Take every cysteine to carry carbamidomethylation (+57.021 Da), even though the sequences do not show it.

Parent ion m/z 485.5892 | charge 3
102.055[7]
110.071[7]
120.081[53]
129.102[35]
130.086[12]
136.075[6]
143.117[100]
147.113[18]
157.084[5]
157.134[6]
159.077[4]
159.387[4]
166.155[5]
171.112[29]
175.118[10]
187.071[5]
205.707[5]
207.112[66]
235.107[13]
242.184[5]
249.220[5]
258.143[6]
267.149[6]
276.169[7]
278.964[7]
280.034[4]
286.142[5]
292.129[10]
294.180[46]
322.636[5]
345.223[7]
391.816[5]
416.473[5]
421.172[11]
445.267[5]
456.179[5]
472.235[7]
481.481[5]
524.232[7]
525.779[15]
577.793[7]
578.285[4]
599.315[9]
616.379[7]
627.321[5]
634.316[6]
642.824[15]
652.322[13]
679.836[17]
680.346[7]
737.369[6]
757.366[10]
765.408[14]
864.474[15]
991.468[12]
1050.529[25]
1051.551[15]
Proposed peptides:
* AVSFGEVLKDDFK: confident
Modifications: none; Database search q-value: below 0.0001; Protein's organism: Bacillus atrophaeus; Residues whose order the peaks leave open: A1-V2, G5-E6
Fragment matches: 102.055 [Imm-E]; 120.081 [Imm-F]; 129.102 [y1-H2O]; 130.086 [y1-NH3]; 143.117 [a2]; 147.113 [y1]; 159.077 [int GE-CO]; 171.112 [b2]; 187.071 [int GE]; 207.112 [int SF-CO]; 235.107 [int SF]; 242.184 [int LK]; 258.143 [b3]; 276.169 [y2-H2O]; 292.129 [int SFG]; 294.180 [y2]; 421.172 [int SFGE]; 472.235 [int LKDD]; 524.232 [y4]; 525.779 [y9²⁺]; 599.315 [y10²⁺]; 634.316 [y5-H2O]; 642.824 [y11²⁺]; 652.322 [y5]; 765.408 [y6]; 864.474 [y7]; 1050.529 [y9]

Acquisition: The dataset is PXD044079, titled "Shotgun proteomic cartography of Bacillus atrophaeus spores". Organism(s): Bacillus atrophaeus ATCC 9372. Experimental condition: strain: ATCC 9372; material: spores; extract: SDS-PAGE single band, trypsin digest. Protein cleavage by trypsin. Note that the instrument was Q Exactive HF.